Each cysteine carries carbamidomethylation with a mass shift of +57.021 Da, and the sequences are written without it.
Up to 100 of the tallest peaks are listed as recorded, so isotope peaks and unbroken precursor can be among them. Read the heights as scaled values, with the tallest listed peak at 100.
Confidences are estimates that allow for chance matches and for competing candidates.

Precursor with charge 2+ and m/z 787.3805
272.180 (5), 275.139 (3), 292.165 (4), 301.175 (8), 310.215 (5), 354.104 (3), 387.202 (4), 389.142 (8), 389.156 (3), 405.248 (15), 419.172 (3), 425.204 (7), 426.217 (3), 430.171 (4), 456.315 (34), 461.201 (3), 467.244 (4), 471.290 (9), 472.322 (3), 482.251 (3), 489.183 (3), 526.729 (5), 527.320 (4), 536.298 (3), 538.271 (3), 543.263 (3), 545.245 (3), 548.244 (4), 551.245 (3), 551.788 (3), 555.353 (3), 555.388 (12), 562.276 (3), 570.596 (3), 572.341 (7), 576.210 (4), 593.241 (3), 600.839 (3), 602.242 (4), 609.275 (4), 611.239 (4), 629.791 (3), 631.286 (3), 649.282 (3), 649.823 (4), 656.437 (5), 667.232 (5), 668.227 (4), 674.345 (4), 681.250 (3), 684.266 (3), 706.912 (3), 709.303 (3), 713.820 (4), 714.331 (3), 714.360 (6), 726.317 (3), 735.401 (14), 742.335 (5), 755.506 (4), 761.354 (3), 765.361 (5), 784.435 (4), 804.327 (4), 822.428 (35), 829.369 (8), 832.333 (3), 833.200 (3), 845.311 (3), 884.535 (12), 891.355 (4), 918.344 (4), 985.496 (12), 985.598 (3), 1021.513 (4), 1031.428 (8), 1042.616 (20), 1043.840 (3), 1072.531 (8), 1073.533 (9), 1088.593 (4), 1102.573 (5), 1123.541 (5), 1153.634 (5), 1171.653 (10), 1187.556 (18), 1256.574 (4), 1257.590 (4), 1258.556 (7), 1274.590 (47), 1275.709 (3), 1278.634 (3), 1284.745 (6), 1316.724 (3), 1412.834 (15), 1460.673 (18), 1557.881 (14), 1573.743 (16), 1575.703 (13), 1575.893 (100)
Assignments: 471.29 (y4), 572.34 (y5 +T), 735.40 (y6 +Y), 822.43 (y7 +S), 985.50 (y8 +Y), 1072.53 (y9 +S), 1187.56 (y10 +D), 1274.59 (y11 +S), 1460.67 (y12 +W), 387.20 (b3 +IWS), 1256.57 (y11-H2O), 1573.74 (precursor), 389.14 (internal WSD), 1073.53 (y9 iso1)
Best match: IWSDSYSYTNLPK 0.99
Mods: none
Elemental formula: C73H104N16O23
Monoisotopic mass: 1572.7460 Da
Cleavages seen: 9 of 12
Residues the ladder does not order: N10-K13

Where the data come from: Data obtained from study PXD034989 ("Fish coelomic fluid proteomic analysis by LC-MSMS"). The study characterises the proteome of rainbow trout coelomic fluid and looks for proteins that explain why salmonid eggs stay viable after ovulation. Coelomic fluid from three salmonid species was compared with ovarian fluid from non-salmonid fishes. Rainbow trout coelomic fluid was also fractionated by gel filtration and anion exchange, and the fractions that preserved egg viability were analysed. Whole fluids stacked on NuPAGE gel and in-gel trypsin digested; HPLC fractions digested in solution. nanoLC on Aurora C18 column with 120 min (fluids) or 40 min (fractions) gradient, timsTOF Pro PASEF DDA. Peptides were produced with trypsin as the protease. Tandem mass spectra were obtained on timsTOF Pro.